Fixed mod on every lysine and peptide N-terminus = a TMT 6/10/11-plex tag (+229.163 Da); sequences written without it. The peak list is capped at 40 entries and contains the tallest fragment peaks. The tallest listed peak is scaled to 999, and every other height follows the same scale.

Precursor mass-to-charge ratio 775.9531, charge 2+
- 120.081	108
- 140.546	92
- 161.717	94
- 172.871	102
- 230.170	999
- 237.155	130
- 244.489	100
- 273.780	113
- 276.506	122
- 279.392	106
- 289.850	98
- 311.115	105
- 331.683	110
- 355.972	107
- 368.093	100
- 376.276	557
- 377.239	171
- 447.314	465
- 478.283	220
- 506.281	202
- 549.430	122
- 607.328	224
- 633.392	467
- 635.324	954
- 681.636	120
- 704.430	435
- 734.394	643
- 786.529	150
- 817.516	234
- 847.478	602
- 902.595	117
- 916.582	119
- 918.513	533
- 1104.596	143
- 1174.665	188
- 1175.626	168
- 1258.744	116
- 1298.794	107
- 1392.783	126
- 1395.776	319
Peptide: FEEVLAWAK
Probability correct: 99%
Modified residues: only the fixed ones
Calculated mass: 1549.8910 Da
Explained intensity: 74%
Backbone bonds with an ion: 8 of 8
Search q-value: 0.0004
Protein match: Dystonin (DST, A0A8C0N4J9)
Location: 7196-7204
Measured neutral mass: 1549.892 Da
Stretches of unproven order: none
Fragment annotation:
- 120.081	108 [immonium F]
- 140.546	92 [?]
- 161.717	94 [?]
- 172.871	102 [?]
- 230.170	999 [whole tag]
- 237.155	130 [?]
- 244.489	100 [?]
- 273.780	113 [?]
- 276.506	122 [?]
- 279.392	106 [?]
- 289.850	98 [?]
- 311.115	105 [?]
- 331.683	110 [?]
- 355.972	107 [?]
- 368.093	100 [?]
- 376.276	557 [y1]
- 377.239	171 [b1]
- 447.314	465 [y2]
- 478.283	220 [a2]
- 506.281	202 [b2]
- 549.430	122 [?]
- 607.328	224 [a3]
- 633.392	467 [y3]
- 635.324	954 [b3]
- 681.636	120 [?]
- 704.430	435 [y4]
- 734.394	643 [b4]
- 786.529	150 [?]
- 817.516	234 [y5]
- 847.478	602 [b5]
- 902.595	117 [?]
- 916.582	119 [y6]
- 918.513	533 [b6]
- 1104.596	143 [b7]
- 1174.665	188 [y8]
- 1175.626	168 [b8]
- 1258.744	116 [?]
- 1298.794	107 [?]
- 1392.783	126 [?]
- 1395.776	319 [?]

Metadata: The sample under study is from Canis lupus familiaris. Sample details: strain: MDCK-II. Cleavage enzyme: trypsin. These spectra were measured on Orbitrap Fusion Lumos.